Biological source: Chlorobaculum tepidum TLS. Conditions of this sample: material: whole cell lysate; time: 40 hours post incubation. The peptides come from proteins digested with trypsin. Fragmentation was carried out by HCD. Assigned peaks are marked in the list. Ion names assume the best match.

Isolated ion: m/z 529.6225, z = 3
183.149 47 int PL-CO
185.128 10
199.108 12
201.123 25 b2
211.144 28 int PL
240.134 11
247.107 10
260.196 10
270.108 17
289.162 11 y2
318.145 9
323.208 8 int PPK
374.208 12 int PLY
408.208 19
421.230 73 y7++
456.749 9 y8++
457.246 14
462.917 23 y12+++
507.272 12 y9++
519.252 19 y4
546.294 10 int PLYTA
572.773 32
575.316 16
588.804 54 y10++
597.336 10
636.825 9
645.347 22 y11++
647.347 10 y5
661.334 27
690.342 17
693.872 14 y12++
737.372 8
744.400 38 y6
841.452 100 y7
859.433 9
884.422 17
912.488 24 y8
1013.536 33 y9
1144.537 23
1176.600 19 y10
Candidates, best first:
1. ISPLYTAPPKTENR, probability 0.99
Mods: none | Chemical formula: C71H115N19O22 | Monoisotopic mass: 1585.8464 Da | Precursor mass error: -0.5 ppm | Explained intensity: 68% | Source protein: AcrB/AcrD/AcrF family protein (CT2047, Q8KAV4) | Position in protein: 880-893 | Taxon: Chlorobaculum tepidum | Observed mass: 1585.846 Da